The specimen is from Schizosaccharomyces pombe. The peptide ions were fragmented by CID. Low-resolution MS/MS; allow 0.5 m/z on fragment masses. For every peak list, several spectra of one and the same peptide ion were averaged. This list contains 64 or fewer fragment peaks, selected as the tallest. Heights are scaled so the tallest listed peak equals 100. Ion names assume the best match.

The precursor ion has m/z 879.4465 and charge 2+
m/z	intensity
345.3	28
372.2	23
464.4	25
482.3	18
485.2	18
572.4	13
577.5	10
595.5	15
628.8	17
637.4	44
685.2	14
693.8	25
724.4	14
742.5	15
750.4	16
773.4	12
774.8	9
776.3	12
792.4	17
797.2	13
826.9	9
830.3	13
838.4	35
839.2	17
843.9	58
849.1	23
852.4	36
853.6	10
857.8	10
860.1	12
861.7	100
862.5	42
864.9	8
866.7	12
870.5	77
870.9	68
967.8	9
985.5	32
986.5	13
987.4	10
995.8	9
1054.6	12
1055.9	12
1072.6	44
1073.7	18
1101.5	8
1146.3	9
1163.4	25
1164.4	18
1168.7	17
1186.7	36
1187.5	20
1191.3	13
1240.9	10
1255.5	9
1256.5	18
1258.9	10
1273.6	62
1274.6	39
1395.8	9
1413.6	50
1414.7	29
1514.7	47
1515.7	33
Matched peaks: 345.3 y3; 372.2 b3; 482.3 y4; 485.2 b4; 572.4 b5; 637.4 y11²⁺; 693.8 y12²⁺; 724.4 y6; 750.4 y13²⁺; 773.4 b7; 838.4 y7; 870.5 p-H2O²⁺; 985.5 y8; 986.5 y8 isotope; 1072.6 y9; 1073.7 y9 isotope; 1163.4 b10; 1164.4 b10 isotope; 1186.7 y10; 1187.5 y10 isotope; 1273.6 y11; 1274.6 y11 isotope; 1413.6 b12; 1414.7 b12 isotope; 1514.7 b13; 1515.7 b13 isotope
Assignment: E(pyro)FLLSNSFNEIHTPK (confidence 0.99)
Mods: cyclisation to pyroglutamate on E1
Calculated monoisotopic mass: 1756.8784 Da
Bond coverage: 12 of 14
Source protein: Aspartate--tRNA ligase, cytoplasmic (dps1, O74407)
Protein's organism: Schizosaccharomyces pombe